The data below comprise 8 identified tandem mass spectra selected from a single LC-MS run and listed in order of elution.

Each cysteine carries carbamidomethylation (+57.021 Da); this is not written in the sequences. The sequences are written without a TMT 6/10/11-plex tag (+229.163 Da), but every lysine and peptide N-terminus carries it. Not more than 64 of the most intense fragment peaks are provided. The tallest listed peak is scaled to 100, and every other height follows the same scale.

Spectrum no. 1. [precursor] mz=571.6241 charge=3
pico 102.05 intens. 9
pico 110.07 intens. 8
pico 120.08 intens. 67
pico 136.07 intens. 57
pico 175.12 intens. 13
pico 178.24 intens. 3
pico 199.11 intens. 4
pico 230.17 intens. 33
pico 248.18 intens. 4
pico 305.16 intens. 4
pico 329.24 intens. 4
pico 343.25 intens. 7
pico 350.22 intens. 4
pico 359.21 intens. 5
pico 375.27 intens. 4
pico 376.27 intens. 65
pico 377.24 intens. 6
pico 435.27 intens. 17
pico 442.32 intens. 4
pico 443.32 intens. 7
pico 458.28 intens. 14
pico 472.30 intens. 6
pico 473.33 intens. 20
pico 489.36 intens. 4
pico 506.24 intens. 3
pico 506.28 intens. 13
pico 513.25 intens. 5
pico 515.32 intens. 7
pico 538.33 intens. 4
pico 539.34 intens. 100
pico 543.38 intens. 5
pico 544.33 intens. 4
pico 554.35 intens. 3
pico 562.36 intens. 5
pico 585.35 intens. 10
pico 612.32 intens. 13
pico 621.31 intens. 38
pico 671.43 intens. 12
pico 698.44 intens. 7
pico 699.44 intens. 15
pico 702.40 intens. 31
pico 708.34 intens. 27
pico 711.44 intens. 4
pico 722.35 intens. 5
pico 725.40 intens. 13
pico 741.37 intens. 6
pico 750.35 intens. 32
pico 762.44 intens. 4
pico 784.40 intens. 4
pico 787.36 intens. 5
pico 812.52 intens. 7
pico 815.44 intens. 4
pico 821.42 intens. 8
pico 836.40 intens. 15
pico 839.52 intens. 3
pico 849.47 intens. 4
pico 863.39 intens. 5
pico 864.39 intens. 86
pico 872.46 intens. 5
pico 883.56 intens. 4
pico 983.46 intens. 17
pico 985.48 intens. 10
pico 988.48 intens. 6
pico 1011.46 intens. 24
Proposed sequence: FEDENFYYK, 0.99
Formula: C76[13C]8H115N13[15N]2O23
Calculated mass: 1711.8499 Da
Precursor mass error: +0.3 ppm
Matched intensity: 64%
Ions assigned:
376.27 y1
539.34 y2
702.40 y3
849.47 y4
377.24 b1
506.28 b2
621.31 b3
750.35 b4
864.39 b5
1011.46 b6
722.35 a4
836.40 a5
983.46 a6
102.05 Imm-E
120.08 Imm-F
136.07 Imm-Y
230.17 intact tag

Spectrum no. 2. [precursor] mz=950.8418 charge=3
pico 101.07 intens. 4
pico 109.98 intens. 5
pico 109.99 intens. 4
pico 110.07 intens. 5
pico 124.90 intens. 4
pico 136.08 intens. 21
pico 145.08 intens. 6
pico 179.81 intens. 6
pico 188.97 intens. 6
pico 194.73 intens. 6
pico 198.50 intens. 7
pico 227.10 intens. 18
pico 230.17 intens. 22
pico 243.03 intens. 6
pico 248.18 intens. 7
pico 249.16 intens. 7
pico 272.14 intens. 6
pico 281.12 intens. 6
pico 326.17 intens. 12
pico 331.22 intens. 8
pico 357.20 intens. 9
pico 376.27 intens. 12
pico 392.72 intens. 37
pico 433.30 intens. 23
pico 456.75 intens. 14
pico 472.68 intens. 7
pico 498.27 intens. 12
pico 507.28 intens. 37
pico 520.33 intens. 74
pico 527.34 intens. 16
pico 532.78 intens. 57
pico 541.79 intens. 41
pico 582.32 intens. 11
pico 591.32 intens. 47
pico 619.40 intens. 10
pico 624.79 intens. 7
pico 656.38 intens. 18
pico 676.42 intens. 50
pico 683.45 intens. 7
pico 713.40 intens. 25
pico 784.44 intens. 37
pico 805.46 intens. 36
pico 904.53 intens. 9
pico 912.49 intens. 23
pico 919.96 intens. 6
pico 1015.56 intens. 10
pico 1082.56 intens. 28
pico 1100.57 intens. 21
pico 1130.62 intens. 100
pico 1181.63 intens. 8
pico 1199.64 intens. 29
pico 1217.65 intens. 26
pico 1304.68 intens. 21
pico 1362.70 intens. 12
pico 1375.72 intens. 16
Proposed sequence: TPVEGAQTSVYLASSPEVEGVSGK, 0.99
Formula: C119[13C]8H206N28[15N]2O43
Calculated mass: 2849.5064 Da
Precursor mass error: -1.0 ppm
Matched intensity: 65%
Ions assigned:
376.27 y1
433.30 y2
520.33 y3
619.40 y4
676.42 y5
805.46 y6
904.53 y7
1130.62 y9
1217.65 y10
1304.68 y11
1375.72 y12
331.22 b1
527.34 b3
656.38 b4
713.40 b5
784.44 b6
912.49 b7
1100.57 b9
1199.64 b10
1362.70 b11
1015.56 y8-H2O
1082.56 b9-H2O
1181.63 b10-H2O
227.10 internal PE
326.17 internal PVE
101.07 Imm-Q
136.08 Imm-Y
230.17 intact tag

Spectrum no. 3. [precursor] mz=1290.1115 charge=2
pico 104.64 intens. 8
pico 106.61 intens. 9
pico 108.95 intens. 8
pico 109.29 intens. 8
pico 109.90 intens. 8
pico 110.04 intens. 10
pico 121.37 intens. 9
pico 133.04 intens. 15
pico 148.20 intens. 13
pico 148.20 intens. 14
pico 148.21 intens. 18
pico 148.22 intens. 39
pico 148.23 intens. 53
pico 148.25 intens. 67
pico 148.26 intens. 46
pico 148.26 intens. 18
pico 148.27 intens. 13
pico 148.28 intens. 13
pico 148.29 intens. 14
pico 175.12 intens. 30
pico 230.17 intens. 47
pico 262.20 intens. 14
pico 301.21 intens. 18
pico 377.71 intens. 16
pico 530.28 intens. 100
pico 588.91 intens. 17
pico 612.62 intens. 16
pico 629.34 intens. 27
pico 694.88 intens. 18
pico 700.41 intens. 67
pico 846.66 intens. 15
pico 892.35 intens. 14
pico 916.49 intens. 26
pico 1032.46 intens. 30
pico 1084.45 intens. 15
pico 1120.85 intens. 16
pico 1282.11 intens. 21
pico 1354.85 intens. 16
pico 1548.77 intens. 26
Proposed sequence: AGGDVCQDCIQMVTDIQNAVR, 0.90
Formula: C101[13C]4H176N31[15N]O37S3
Calculated mass: 2578.2141 Da
Precursor mass error: -2.2 ppm
Matched intensity: 39%
Ions assigned:
175.12 y1
700.41 y6
916.49 y8
301.21 b1
530.28 b4
629.34 b5
1032.46 b8
133.04 Imm-C(cam)
230.17 intact tag

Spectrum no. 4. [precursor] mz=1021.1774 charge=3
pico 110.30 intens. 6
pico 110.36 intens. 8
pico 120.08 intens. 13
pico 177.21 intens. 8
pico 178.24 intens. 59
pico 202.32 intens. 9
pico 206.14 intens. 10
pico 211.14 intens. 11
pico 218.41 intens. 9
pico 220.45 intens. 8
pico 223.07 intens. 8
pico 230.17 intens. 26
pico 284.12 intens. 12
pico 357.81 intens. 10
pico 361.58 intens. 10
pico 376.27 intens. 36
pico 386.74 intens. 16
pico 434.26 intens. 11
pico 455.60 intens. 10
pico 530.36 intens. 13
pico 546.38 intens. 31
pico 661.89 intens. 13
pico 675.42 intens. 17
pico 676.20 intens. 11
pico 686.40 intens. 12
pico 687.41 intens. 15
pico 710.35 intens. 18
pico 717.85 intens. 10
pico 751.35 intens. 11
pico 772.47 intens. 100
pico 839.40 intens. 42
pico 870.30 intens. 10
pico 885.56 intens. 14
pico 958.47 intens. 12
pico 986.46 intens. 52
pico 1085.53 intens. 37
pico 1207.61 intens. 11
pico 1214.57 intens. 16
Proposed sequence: STYEEFVEGTGSLDEDTSLPEGLK, 0.90
Formula: C128[13C]8H211N27[15N]2O50
Calculated mass: 3060.5069 Da
Precursor mass error: +1.1 ppm
Matched intensity: 63%
Ions assigned:
376.27 y1
546.38 y3
675.42 y4
772.47 y5
386.74 y5++
885.56 y6
710.35 b4
839.40 b5
986.46 b6
1085.53 b7
1214.57 b8
958.47 a6
211.14 internal LP
284.12 internal PEG
120.08 Imm-F
230.17 intact tag

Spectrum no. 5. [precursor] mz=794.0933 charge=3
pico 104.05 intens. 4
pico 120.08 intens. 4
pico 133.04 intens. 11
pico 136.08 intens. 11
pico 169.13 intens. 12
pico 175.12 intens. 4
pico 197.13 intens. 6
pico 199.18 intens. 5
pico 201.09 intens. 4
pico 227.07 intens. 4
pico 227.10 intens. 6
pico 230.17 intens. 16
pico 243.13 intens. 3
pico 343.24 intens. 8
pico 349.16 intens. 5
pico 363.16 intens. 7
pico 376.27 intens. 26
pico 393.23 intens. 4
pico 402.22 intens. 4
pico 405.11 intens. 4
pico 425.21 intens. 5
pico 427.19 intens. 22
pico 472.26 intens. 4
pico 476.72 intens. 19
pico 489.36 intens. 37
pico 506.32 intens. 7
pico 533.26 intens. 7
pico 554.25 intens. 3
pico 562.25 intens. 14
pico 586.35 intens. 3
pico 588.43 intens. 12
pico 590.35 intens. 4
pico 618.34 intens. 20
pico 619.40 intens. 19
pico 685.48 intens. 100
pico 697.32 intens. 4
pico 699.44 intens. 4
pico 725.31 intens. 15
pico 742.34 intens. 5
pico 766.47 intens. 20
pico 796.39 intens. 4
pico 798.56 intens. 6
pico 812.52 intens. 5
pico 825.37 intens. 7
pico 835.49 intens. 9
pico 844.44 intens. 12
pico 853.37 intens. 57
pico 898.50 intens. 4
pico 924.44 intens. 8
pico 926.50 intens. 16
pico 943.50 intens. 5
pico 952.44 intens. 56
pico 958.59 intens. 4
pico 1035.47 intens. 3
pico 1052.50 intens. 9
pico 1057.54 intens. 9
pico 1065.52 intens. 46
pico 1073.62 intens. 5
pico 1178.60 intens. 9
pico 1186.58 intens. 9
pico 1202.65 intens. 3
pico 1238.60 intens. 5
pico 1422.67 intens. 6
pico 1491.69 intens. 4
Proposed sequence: GDCYQVLIEDCIPVLK, 0.99
Formula: C100[13C]8H176N22[15N]2O31S2
Calculated mass: 2379.2584 Da
Precursor mass error: -0.1 ppm
Matched intensity: 63%
Ions assigned:
376.27 y1
489.36 y2
588.43 y3
685.48 y4
343.24 y4++
798.56 y5
958.59 y6
1073.62 y7
402.22 b2
562.25 b3
725.31 b4
853.37 b5
952.44 b6
1065.52 b7
1178.60 b8
1422.67 b10
697.32 a4
825.37 a5
924.44 a6
169.13 internal PV-CO
197.13 internal PV
243.13 internal IE
405.11 internal EDC
133.04 Imm-C(cam)
136.08 Imm-Y
230.17 intact tag

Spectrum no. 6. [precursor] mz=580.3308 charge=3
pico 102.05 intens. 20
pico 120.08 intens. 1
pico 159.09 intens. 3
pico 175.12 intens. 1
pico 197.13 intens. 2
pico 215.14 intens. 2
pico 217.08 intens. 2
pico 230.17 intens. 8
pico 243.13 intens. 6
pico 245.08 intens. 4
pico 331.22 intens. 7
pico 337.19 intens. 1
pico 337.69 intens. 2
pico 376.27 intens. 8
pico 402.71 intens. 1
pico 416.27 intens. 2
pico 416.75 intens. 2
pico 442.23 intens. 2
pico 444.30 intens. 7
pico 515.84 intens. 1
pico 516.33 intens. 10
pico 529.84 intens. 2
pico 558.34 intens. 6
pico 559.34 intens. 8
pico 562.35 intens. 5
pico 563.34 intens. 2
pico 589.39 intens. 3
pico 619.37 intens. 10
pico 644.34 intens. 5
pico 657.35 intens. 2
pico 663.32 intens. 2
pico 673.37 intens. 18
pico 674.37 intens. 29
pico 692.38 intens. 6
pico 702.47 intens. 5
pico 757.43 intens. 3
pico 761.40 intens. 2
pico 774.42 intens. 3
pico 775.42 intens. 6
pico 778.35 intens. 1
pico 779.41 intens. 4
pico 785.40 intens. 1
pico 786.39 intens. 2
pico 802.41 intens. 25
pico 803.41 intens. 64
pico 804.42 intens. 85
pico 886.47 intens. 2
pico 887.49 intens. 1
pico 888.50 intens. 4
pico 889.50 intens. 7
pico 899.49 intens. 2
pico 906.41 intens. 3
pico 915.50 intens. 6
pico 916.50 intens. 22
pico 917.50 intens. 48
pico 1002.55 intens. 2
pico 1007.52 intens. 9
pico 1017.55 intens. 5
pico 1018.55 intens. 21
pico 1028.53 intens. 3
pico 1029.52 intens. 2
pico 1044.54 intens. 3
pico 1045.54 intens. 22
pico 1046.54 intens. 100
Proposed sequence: SVFESLDLGWK, 0.90
Formula: C76[13C]8H129N15[15N]2O22
Calculated mass: 1737.9707 Da
Precursor mass error: -0.1 ppm
Matched intensity: 17%
Ions assigned:
376.27 y1
562.35 y2
619.37 y3
416.27 b2
563.34 b3
692.38 b4
779.41 b5
1007.52 b7
674.37 b4-H2O
761.40 b5-H2O
102.05 Imm-E
120.08 Imm-F
159.09 Imm-W
230.17 intact tag

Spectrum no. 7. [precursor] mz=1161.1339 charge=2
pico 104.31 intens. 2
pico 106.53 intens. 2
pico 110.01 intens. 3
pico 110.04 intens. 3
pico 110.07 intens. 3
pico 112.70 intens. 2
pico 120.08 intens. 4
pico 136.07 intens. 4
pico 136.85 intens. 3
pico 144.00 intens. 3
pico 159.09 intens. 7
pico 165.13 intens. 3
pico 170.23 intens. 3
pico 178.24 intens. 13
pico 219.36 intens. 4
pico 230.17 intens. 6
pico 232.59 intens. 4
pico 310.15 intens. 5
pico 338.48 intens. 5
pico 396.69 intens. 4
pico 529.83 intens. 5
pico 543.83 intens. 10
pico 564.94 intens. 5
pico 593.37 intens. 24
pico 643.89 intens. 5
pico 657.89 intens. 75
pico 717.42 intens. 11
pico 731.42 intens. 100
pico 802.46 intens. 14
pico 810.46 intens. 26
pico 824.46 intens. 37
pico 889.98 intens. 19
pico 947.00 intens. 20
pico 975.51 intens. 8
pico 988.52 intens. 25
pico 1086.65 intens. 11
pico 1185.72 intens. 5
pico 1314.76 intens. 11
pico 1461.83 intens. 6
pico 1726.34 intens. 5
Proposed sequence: LKEQEVEFWMNTIVP, 0.99
Formula: C102[13C]8H171N21[15N]2O29S
Calculated mass: 2320.2543 Da
Precursor mass error: -0.4 ppm
Matched intensity: 64%
Ions assigned:
1086.65 b5
1185.72 b6
1314.76 b7
657.89 b7++
1461.83 b8
731.42 b8++
824.46 b9++
889.98 b10++
947.00 b11++
988.52 b12-H2O++
120.08 Imm-F
159.09 Imm-W
230.17 intact tag

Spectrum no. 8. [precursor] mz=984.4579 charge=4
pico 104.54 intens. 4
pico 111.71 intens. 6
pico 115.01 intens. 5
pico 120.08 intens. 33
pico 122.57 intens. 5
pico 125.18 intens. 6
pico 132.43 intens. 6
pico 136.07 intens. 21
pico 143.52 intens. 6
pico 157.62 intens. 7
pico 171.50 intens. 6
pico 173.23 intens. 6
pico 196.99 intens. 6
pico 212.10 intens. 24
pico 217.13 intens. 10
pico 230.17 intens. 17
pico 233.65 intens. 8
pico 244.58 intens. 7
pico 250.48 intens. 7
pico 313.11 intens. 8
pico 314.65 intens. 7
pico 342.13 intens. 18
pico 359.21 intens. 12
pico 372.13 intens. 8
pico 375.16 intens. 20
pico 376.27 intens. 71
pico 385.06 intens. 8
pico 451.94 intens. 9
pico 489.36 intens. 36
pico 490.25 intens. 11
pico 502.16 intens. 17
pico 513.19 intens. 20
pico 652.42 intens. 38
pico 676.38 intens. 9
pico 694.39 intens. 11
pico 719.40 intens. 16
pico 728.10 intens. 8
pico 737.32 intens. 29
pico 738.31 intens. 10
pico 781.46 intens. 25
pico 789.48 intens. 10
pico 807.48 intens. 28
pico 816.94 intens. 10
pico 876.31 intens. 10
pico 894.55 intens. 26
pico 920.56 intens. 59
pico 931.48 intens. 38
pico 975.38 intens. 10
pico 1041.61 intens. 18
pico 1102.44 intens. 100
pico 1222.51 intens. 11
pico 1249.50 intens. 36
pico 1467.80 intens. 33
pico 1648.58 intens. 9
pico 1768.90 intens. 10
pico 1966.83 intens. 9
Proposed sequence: EMSCYSDFPFPEDCPNYVPNSQFLEYLK, 0.90
Formula: C173[13C]8H258N36[15N]2O54S3
Calculated mass: 3933.7982 Da
Precursor mass error: +1.1 ppm
Matched intensity: 59%
Ions assigned:
376.27 y1
489.36 y2
652.42 y3
781.46 y4
894.55 y5
1041.61 y6
1467.80 y10
359.21 b1
490.25 b2
737.32 b4
1102.44 b7
1249.50 b8
212.10 internal PN
342.13 internal PED
372.13 internal CPN
375.16 internal PNY
502.16 internal PEDC
120.08 Imm-F
136.07 Imm-Y
230.17 intact tag

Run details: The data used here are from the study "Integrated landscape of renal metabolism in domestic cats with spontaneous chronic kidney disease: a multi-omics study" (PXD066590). Sample species: Felis catus. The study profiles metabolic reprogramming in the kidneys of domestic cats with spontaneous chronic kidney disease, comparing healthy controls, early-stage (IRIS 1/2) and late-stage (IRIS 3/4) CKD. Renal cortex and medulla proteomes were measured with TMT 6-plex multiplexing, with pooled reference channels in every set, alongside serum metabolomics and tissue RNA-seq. Peptides were produced with trypsin as the protease. Instrument: Orbitrap Fusion Lumos.